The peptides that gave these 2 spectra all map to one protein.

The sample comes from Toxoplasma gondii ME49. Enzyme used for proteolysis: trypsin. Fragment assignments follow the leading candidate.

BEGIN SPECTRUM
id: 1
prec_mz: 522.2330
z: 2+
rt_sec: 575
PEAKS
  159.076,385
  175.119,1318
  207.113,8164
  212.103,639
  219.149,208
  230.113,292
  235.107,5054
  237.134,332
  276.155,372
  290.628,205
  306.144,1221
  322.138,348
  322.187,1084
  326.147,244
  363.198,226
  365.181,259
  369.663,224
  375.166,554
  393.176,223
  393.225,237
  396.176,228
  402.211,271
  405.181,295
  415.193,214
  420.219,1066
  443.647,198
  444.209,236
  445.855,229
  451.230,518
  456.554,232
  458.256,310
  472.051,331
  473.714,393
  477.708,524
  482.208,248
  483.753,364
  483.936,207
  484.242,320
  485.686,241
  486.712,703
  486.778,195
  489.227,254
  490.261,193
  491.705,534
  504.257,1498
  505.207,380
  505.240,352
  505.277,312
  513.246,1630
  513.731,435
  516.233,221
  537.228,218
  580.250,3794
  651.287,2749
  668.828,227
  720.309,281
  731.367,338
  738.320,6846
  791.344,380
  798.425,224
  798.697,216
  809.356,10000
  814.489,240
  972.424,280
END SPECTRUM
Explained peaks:
y1: 175.119
y3: 363.198
y4: 420.219
y5: 580.250
y5^2+: 290.628
y6: 651.287
y6^2+: 326.147
y7: 738.320
y7^2+: 369.663
y8: 809.356
y8^2+: 405.181
y9: 972.424
y9^2+: 486.712
b2: 235.107
b3: 306.144
b4: 393.176
y4-18: 402.211
y7-18: 720.309
y8-18: 791.344
y8-18^2+: 396.176
y9-18^2+: 477.708
b4-18: 375.166
a2: 207.113
a4: 365.181
int AS: 159.076
int ASA-18: 212.103
int ASA: 230.113
int YAS: 322.138
What it could be:
  AYASAC(cam)GTSR (0.99)

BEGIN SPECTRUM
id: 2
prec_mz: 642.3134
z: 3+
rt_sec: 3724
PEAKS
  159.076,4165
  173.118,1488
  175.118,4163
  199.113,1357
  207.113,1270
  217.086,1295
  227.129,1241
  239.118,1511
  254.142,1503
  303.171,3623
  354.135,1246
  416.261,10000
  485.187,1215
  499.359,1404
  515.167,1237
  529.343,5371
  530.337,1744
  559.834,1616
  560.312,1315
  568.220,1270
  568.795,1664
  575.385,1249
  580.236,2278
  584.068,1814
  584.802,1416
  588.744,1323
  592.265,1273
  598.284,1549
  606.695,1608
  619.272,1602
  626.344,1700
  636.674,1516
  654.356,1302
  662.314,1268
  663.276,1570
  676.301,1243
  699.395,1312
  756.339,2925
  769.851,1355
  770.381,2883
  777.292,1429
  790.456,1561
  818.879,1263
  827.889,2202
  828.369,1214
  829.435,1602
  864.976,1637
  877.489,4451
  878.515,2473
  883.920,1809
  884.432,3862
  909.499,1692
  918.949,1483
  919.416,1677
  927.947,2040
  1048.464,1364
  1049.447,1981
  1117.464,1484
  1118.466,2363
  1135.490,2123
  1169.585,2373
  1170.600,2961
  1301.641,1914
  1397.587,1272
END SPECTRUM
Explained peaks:
y1: 175.118
y3: 416.261
y4: 529.343
y6: 790.456
y7: 877.489
y9: 1169.585
y14^2+: 883.920
b2: 159.076
b7: 756.339
b8: 919.416
b10: 1135.490
y13-17^2+: 818.879
y15-17^2+: 918.949
b10-18: 1117.464
What it could be:
  ASLDTHMYESFNILQR (0.99)

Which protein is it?
Biotin-acetyl-CoA-carboxylase ligase (TGME49_289760, S8F021).

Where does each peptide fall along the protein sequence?
ASLDTHMYESFNILQR (736-751), AYASACGTSR (801-810).

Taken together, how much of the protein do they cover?
That is 26 of 902 residues, so 3%.